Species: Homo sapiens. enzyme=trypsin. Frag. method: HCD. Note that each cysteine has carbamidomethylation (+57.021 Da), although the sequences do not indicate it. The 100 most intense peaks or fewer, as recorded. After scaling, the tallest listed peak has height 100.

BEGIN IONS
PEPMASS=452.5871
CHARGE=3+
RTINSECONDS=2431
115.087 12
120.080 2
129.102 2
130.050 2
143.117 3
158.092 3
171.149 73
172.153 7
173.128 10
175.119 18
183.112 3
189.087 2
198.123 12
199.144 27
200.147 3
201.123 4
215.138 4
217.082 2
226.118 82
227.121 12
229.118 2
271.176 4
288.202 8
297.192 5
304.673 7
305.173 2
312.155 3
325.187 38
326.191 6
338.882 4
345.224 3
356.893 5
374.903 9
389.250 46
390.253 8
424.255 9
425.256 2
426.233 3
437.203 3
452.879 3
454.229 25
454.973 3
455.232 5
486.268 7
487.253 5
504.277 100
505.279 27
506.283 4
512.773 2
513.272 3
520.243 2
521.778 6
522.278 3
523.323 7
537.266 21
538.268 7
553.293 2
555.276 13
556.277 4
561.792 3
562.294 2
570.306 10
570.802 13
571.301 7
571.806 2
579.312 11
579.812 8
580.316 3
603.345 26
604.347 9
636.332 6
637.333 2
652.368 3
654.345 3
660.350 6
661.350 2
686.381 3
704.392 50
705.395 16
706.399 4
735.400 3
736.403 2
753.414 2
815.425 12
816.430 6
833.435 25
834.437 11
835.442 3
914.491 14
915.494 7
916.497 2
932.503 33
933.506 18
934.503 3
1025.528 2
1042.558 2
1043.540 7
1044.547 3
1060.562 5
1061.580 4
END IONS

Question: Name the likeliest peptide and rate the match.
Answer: VVPQVETVDTLR (0.99)

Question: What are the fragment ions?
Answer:
504.277  y4
226.118  internal-PQ
171.149  a2
704.392  y6
389.250  y3
325.187  internal-VPQ
932.503  y8
199.144  b2
505.279  y4 isotope
603.345  y5
454.229  internal-PQVE
833.435  y7
175.119  y1
933.506  y8 isotope
705.395  y6 isotope
914.491  y8-H2O
570.802  y10-NH3++
555.276  internal-PQVET
198.123  internal-PQ-CO
815.425  y7-H2O
227.121  internal-PQ isotope
579.312  y10++
834.437  y7 isotope
173.128  internal-TV-CO
570.306  y10-H2O++
424.255  b4
604.347  y5 isotope
579.812  y10++ isotope
390.253  y3 isotope
288.202  y2
486.268  y4-H2O
915.494  y8-H2O isotope
1043.540  y9-NH3
172.153  a2 isotope
523.323  b5
571.301  y10-NH3++ isotope
326.191  internal-VPQ isotope
521.778  y9-H2O++
816.430  y7-H2O isotope
455.232  internal-PQVE isotope
1060.562  y9
487.253  y4-NH3
556.277  internal-PQVET isotope
215.138  internal-TL
201.123  internal-TV
271.176  y2-NH3
506.283  y4 2nd isotope
706.399  y6 2nd isotope
1044.547  y9-NH3 isotope
934.503  y8 2nd isotope
158.092  y1-NH3
835.442  y7 2nd isotope
654.345  internal-PQVETV
686.381  y6-H2O
522.278  y9-H2O++ isotope
200.147  b2 isotope
183.112  internal-TV-H2O
580.316  y10++ 2nd isotope
652.368  b6
735.400  b7-H2O
229.118  internal-VE
753.414  b7
916.497  y8-H2O 2nd isotope
736.403  b7-H2O isotope
217.082  internal-DT
571.806  y10-NH3++ 2nd isotope
425.256  b4 isotope
189.087  internal-DT-CO
1042.558  y9-H2O

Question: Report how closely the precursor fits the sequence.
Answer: Calculation gives m/z 452.5892, hence an error of -4.5 ppm.

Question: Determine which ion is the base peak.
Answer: At m/z 504.277: y4, corresponding to the last 4 residues (DTLR), charge 1+.

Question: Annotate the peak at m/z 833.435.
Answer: It is y7 at m/z 833.435: the last 7 residues (ETVDTLR), charge 1+.

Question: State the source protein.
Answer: Mitogen-activated protein kinase kinase kinase 4 (MAP3K4, Q9Y6R4), residues 927 to 938.